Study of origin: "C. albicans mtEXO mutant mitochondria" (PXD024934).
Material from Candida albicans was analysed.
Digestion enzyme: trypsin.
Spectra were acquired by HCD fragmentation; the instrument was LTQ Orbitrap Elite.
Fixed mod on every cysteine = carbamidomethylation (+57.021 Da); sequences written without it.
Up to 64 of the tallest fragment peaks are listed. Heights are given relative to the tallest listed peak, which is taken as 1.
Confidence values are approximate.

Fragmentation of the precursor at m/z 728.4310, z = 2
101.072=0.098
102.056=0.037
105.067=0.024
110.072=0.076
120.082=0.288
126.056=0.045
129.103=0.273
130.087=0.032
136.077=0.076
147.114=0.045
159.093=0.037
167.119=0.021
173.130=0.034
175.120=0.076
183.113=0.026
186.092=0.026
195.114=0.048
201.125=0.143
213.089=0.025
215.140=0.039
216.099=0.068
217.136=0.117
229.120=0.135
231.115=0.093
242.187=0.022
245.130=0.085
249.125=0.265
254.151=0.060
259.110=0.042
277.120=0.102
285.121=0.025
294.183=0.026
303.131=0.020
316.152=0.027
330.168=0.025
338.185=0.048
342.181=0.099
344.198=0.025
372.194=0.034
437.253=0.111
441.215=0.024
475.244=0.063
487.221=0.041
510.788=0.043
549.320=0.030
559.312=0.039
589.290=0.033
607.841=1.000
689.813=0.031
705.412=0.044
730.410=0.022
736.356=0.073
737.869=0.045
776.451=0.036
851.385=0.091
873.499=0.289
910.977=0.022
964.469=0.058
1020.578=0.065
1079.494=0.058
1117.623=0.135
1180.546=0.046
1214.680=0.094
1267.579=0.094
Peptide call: LKPPFPAGVGLFGR [99%]
Mods: none | Chemical formula: C71H110N18O15 | Calculated mass: 1454.8398 Da | Precursor mass error: +5.2 ppm | Matched intensity: 49% | Bonds covered: 8 of 13 | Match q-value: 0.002 | Taxon: Candida albicans | Precursor neutral mass: 1454.847 Da | Residues the ladder does not order: L1-K2, G8-V9, G10-G13
Matched peaks:
101.072=0.098 (unknown)
102.056=0.037 (unknown)
105.067=0.024 (unknown)
110.072=0.076 (unknown)
120.082=0.288 (Imm-F)
126.056=0.045 (unknown)
129.103=0.273 (unknown)
130.087=0.032 (unknown)
136.077=0.076 (unknown)
147.114=0.045 (unknown)
159.093=0.037 (unknown)
167.119=0.021 (int(PP-28))
173.130=0.034 (unknown)
175.120=0.076 (y1)
183.113=0.026 (unknown)
186.092=0.026 (unknown)
195.114=0.048 (int(PP))
201.125=0.143 (unknown)
213.089=0.025 (unknown)
215.140=0.039 (unknown)
216.099=0.068 (unknown)
217.136=0.117 (int(PF-28))
229.120=0.135 (unknown)
231.115=0.093 (unknown)
242.187=0.022 (b2)
245.130=0.085 (int(PF))
249.125=0.265 (unknown)
254.151=0.060 (unknown)
259.110=0.042 (unknown)
277.120=0.102 (unknown)
285.121=0.025 (unknown)
294.183=0.026 (unknown)
303.131=0.020 (unknown)
316.152=0.027 (unknown)
330.168=0.025 (unknown)
338.185=0.048 (unknown)
342.181=0.099 (int(PPF))
344.198=0.025 (unknown)
372.194=0.034 (unknown)
437.253=0.111 (y9^2)
441.215=0.024 (unknown)
475.244=0.063 (unknown)
487.221=0.041 (unknown)
510.788=0.043 (y10^2)
549.320=0.030 (y5)
559.312=0.039 (y11^2)
589.290=0.033 (unknown)
607.841=1.000 (y12^2)
689.813=0.031 (unknown)
705.412=0.044 (y7)
730.410=0.022 (unknown)
736.356=0.073 (unknown)
737.869=0.045 (unknown)
776.451=0.036 (y8)
851.385=0.091 (unknown)
873.499=0.289 (y9)
910.977=0.022 (unknown)
964.469=0.058 (unknown)
1020.578=0.065 (y10)
1079.494=0.058 (unknown)
1117.623=0.135 (y11)
1180.546=0.046 (unknown)
1214.680=0.094 (y12)
1267.579=0.094 (unknown)